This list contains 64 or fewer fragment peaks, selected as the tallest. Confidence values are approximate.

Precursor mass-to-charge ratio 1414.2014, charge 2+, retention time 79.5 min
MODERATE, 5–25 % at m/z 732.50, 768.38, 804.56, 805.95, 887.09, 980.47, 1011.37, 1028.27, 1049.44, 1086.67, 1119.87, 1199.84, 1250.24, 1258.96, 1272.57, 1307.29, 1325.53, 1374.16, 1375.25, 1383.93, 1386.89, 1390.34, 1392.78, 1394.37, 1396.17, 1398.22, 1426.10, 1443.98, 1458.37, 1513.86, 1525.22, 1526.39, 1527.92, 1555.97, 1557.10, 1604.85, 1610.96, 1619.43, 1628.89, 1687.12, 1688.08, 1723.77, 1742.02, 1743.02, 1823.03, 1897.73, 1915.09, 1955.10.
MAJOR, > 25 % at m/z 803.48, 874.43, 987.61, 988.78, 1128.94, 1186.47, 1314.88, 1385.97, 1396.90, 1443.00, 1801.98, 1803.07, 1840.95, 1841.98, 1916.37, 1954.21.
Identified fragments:
y6: 732.50
y7: 803.48
y7 isotope: 804.56
y8: 874.43
y9: 987.61
y9 isotope: 988.78
y10: 1086.67
y20^2+: 1128.94
y21^2+: 1186.47
y11: 1199.84
b11: 1272.57
y12: 1314.88
b12: 1385.97
b12 isotope: 1386.89
y13: 1443.00
y13 isotope: 1443.98
b13: 1513.86
y14: 1555.97
y14 isotope: 1557.10
b14: 1628.89
y15: 1687.12
y15 isotope: 1688.08
b15-18: 1723.77
b15: 1742.02
b15 isotope: 1743.02
y16: 1801.98
y16 isotope: 1803.07
b16-18: 1823.03
b16: 1840.95
b16 isotope: 1841.98
y17: 1915.09
b17: 1954.21
b17 isotope: 1955.10
Peptide matches:
1) EEVVDPEDIDMLQDLVLAATNE(+57.02)ALK (65%)
Measured neutral mass: 2826.388 Da

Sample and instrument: In terms of species, the sample is from Bacillus subtilis subsp. subtilis str. 168. Proteins were cut into peptides with trypsin. The peptide ions were fragmented by CID. Expect fragment mass errors of up to 0.5 m/z.